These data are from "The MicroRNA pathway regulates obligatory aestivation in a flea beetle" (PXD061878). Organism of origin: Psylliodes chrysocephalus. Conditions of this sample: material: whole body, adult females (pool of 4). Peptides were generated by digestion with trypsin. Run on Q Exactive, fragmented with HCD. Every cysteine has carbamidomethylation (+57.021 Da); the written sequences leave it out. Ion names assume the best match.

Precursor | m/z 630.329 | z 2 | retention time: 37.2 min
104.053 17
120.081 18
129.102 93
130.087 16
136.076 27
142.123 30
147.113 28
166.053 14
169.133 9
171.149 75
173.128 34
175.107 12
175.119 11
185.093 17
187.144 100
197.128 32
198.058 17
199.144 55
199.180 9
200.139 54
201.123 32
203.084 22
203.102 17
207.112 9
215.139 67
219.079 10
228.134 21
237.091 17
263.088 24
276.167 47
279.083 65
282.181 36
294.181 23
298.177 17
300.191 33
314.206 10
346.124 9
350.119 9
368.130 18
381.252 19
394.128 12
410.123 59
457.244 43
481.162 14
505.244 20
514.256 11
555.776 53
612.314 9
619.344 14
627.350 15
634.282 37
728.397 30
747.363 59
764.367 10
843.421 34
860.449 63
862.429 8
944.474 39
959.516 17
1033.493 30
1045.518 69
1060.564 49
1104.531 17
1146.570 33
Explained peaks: 120.081 -> Imm-F, 129.102 -> y1-H2O+, 130.087 -> y1-NH3+, 136.076 -> Imm-Y, 147.113 -> y1+, 187.144 -> a2+, 197.128 -> b2-H2O+, 215.139 -> b2+, 294.181 -> y2+, 298.177 -> b3-H2O+, 457.244 -> y3+, 514.256 -> b5-H2O+, 627.350 -> y5+, 728.397 -> y6+, 843.421 -> y7+, 944.474 -> y8+, 1045.518 -> y9+, 1146.570 -> y10+
Top candidate: ITTTDTGIYFK (99%)
PTMs: none
Elemental formula: C58H90N12O19
Theoretical neutral mass: 1258.6445 Da
Backbone bonds with an ion: 9 of 10
From protein: Tubulin polymerization-promoting protein homolog (PSYICH_LOCUS12262, A0A9P0D5M3)
Position in protein: 376-386
Neutral mass: 1258.643 Da
Stretches of unproven order: G7-I8